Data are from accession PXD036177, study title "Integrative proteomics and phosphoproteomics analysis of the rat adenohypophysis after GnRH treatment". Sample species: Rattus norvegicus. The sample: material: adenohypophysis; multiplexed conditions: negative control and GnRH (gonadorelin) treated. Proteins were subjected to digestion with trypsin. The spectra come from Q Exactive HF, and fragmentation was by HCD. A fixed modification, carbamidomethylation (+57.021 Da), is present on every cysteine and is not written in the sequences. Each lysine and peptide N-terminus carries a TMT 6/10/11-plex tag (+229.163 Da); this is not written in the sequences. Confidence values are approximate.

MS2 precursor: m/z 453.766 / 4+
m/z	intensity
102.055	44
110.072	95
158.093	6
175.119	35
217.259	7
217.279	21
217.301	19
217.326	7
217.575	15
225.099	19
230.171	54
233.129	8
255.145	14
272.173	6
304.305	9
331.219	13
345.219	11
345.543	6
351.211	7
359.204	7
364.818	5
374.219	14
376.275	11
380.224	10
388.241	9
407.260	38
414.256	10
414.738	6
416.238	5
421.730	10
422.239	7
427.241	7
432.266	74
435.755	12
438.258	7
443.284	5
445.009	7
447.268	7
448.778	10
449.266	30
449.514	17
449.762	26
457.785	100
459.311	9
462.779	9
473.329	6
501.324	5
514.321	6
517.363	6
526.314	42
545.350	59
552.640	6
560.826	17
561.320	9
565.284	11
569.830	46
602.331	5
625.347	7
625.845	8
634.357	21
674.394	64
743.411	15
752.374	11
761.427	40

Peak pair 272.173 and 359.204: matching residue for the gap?
A difference of 87.031 is observed; it matches serine (S), residue mass 87.032.

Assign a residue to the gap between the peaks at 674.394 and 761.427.
Spacing 87.033 -> serine (S), residue mass 87.032.

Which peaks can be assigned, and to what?
y6²⁺: 457.785
H immonium: 110.072
b2: 432.266
b4: 674.394
b3: 545.350
whole tag: 230.171
y8²⁺: 569.830
E immonium: 102.055
y7²⁺: 526.314
b5: 761.427
y5²⁺: 407.260
y1: 175.119
prec-H2O⁴⁺: 449.266
prec-NH3⁴⁺ 13C: 449.762
y9²⁺: 634.357
SH internal: 225.099
prec-NH3⁴⁺: 449.514
y8-H2O²⁺: 560.826
b5-H2O: 743.411
y2-NH3: 255.145
b1: 331.219
b2-H2O: 414.256
y8³⁺: 380.224
y6-H2O²⁺: 448.778
TK internal: 459.311
y8-NH3²⁺: 561.320
y9-NH3²⁺: 625.845
y9-H2O²⁺: 625.347
y7³⁺: 351.211
y3: 359.204
y2: 272.173
y1-NH3: 158.093

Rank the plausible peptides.
TTIESHTKPSPR (very strong, 99%)

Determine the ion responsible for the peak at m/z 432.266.
m/z 432.266 is identified as b2, representing the first 2 residues (TT), charge 1+.

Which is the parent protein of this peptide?
Nucleoporin 214 (Nup214, D4ACK1), residues 915 to 926.